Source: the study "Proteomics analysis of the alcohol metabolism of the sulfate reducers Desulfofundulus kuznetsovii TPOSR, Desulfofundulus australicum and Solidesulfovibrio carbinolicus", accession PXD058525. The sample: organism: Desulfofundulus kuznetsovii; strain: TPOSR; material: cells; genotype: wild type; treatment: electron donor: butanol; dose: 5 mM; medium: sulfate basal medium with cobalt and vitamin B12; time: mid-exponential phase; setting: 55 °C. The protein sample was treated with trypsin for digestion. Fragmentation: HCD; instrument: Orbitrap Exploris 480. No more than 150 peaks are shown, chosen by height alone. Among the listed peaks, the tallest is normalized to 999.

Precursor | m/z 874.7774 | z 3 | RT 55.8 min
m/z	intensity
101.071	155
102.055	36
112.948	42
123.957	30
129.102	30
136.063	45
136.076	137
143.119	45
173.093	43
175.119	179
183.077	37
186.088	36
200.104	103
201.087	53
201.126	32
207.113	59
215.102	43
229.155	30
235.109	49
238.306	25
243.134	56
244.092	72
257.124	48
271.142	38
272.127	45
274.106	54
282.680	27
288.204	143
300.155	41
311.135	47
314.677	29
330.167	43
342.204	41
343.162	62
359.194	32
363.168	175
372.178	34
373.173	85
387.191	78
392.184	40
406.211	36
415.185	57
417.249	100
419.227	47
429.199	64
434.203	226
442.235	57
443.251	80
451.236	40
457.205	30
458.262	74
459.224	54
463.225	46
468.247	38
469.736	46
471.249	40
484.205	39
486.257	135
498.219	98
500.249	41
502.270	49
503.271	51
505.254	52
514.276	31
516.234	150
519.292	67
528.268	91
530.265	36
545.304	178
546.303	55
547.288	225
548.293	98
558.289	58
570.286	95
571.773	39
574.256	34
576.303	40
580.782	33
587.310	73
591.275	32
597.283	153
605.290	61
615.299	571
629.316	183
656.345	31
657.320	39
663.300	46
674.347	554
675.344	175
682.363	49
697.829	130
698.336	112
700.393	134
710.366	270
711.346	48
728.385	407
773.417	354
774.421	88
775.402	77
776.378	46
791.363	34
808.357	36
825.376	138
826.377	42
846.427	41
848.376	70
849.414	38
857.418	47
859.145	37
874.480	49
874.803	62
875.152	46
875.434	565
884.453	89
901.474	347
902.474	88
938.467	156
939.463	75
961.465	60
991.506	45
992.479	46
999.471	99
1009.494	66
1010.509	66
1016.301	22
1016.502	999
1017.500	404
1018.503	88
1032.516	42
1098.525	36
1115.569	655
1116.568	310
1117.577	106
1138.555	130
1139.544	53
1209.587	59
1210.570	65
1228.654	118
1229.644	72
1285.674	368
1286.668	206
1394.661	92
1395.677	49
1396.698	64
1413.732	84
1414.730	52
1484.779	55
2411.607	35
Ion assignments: 101.07: immonium Q | 102.06: immonium E | 136.08: immonium Y | 173.09: int. AE-CO | 175.12: y1 | 183.08: int. AE-H2O | 186.09: int. QG | 200.10: int. AQ | 201.09: int. AE | 207.11: a2 | 215.10: int. VD | 235.11: b2 | 243.13: int. EL | 244.09: int. DQ | 257.12: int. AQG | 271.14: int. AQA | 272.13: int. AEA | 288.20: y2 | 300.16: int. DLA | 343.16: int. VDQ | 363.17: b3 | 392.18: int. LYD | 406.21: a4 | 417.25: y3 | 429.20: int. DLAE | 434.20: b4 | 442.24: y7-H2O²⁺ | 451.24: y7²⁺ | 519.29: a5 | 530.27: b5-NH3 | 545.30: y4 | 546.30: y4 13C | 547.29: b5 | 548.29: b5 13C | 558.29: y9²⁺ | 656.35: y5-H2O | 657.32: y5-NH3 | 674.35: y5 | 675.34: y5 13C | 773.42: y6 | 774.42: y6 13C | 808.36: b7-NH3 | 825.38: b7 | 826.38: b7 13C | 884.45: y7-NH3 | 901.47: y7 | 902.47: y7 13C | 938.47: b8 | 939.46: b8 13C | 992.48: b9-NH3 | 999.47: y8-NH3 | 1009.49: b9 | 1016.50: y8 | 1017.50: y8 13C | 1018.50: y8 13C2 | 1115.57: y9 | 1116.57: y9 13C | 1117.58: y9 13C2 | 1138.56: b10 | 1209.59: b11 | 1228.65: y10 | 1285.67: y11 | 1286.67: y11 13C | 1394.66: b13 | 1396.70: y12-NH3 | 1413.73: y12 | 1414.73: y12 13C | 1484.78: y13
Top candidate: YAQALYDLAEAQGLVDQVEQELR, probability 0.99
Explained intensity: 60%
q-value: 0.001
Protein match: ATP synthase subunit delta (atpH, A0A1M6HNW3)
Location: 10-32
Measured neutral mass: 2621.310 Da
Residues the ladder does not order: Y1-A2, Y6-D7